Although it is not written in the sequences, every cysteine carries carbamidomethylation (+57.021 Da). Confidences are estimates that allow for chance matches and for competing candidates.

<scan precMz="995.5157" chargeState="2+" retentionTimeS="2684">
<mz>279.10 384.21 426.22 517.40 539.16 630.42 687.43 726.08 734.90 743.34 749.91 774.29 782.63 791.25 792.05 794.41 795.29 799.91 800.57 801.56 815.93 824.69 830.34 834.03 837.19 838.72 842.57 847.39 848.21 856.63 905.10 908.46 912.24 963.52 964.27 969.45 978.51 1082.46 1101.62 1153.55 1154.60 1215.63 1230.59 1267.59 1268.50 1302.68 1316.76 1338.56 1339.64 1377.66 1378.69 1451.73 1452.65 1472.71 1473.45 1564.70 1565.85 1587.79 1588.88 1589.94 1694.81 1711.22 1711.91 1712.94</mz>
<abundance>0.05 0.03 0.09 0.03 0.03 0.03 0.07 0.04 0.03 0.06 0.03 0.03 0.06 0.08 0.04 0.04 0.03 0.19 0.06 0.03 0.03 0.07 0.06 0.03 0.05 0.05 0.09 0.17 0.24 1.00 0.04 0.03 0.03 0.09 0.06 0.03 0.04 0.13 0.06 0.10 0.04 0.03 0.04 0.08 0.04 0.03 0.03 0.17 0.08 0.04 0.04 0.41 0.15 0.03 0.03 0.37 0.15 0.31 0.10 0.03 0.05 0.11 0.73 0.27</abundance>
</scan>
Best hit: IGGEFGITHGLANAILM[+15.9949]PY
Confidence in the match: confident
Theoretical neutral mass: 1989.0030 Da
Mass error: +7.0 ppm
Backbone bonds with an ion: 11 of 18
From protein: Iron-containing alcohol dehydrogenase (FXB42_01820, A0A5D0WWM4)
Residues: 268-286
Fragment matches: 279.10 is y(2) | 426.22 is y(3) | 539.16 is y(4) | 837.19 is y(7) | 908.46 is y(8) | 1215.63 is y(11) | 1316.76 is y(12) | 912.24 is b(9) | 969.45 is b(10) | 1082.46 is b(11) | 1153.55 is b(12) | 1267.59 is b(13) | 1338.56 is b(14) | 1451.73 is b(15) | 1564.70 is b(16) | 1711.91 is b(17) | 856.63 is b(17)^2 | 1694.81 is b(17)-NH3 | 847.39 is b(17)-H2O^2 | 1154.60 is b(12) isotope | 1268.50 is b(13) isotope | 1339.64 is b(14) isotope | 1452.65 is b(15) isotope | 1565.85 is b(16) isotope | 1712.94 is b(17) isotope

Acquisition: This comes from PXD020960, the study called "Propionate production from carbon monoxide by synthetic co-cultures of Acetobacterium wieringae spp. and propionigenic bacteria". The study's record names Acetobacterium wieringae and Anaerotignum neopropionicum DSM 3847. Conditions of this sample: strain: Acetobacterium wieringae strain JM + Anaerotignum neopropionicum DSM 3847; material: cell pellet; treatment: carbon monoxide with 20 mM acetate; medium: basal medium with 1 mM formate, 0.1 g/L yeast extract, 20 mM acetate, CO/N2/CO2 (50:30:20) headspace; time: day 4; extract: SDS lysate, in-gel trypsin digest; fraction: gel slice 2. enzyme=trypsin. Instrument: LTQ Orbitrap (fragmentation by CID). Fragments were measured at unit resolution, so match them within 0.5 m/z.